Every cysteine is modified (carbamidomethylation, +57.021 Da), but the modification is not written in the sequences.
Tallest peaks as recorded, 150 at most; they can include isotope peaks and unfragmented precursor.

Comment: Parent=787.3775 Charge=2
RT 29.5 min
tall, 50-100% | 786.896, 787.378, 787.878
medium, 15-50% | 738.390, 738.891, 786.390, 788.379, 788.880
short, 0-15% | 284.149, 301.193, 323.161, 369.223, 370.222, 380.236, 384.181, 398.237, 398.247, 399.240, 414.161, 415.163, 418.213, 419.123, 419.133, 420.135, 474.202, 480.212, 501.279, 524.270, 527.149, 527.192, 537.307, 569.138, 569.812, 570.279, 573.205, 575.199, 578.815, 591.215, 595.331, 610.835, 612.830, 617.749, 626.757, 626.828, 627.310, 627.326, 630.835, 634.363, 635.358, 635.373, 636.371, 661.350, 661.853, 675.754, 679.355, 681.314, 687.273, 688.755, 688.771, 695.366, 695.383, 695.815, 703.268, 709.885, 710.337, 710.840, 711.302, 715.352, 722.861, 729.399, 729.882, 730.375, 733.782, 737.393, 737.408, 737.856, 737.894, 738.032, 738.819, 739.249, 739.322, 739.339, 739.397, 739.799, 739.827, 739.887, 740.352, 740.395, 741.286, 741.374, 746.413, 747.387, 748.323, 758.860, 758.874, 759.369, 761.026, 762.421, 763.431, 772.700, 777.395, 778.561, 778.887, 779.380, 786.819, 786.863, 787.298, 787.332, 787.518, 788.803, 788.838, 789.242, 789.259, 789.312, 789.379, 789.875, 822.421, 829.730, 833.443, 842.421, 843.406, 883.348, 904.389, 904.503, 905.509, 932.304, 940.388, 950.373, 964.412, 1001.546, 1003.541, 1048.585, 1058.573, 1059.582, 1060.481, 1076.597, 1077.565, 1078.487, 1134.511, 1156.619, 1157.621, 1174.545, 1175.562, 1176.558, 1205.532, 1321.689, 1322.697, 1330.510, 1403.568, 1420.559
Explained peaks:
369.22 → y3 +PPR
537.31 → y5 +PA
634.36 → y6 +P
762.42 → y7 +Q
904.50 → y9 +AA
1001.55 → y10 +P
501.28 → y10²⁺
1058.57 → y11 +G
710.34 → y14²⁺ +PS[Phospho]P
758.87 → y15²⁺ +P
419.13 → b4
573.21 → b6 +PG
741.29 → b8 +PA
940.39 → b10 +AQ
1134.51 → b12 +PP
1205.53 → b13 +A
569.81 → y12-NH3²⁺
612.83 → y13-H3PO4²⁺
1321.69 → y14-H3PO4
661.35 → y14-H3PO4²⁺
709.89 → y15-H3PO4²⁺
418.21 → b5-H3PO4
842.42 → b10-H3PO4
738.39 → p-H3PO4²⁺
787.38 → p²⁺
661.85 → y14-H3PO4²⁺ isotope
710.84 → y14²⁺ isotope
738.89 → p-H3PO4²⁺ isotope
759.37 → y15²⁺ isotope
763.43 → y7 isotope
787.88 → p²⁺ isotope
788.38 → p²⁺ 2nd isotope
788.88 → p²⁺ 3rd isotope
905.51 → y9 isotope
1059.58 → y11 isotope
1322.70 → y14-H3PO4 isotope
Best candidate: GPPS[Phospho]PGPAAQPPAPPR
How sure: almost certain, 99%
Alternative assignments: none
Formula: C67H105N20O22P | Theoretical neutral mass: 1572.7450 Da | Precursor error: -2.9 ppm | Backbone bonds with an ion: 12 of 15 | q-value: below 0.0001 | Taxon: Homo sapiens | Observed mass: 1572.740 Da

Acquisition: Sampled organism(s): Homo sapiens. Digestion was done with trypsin. Instrument: autoflex.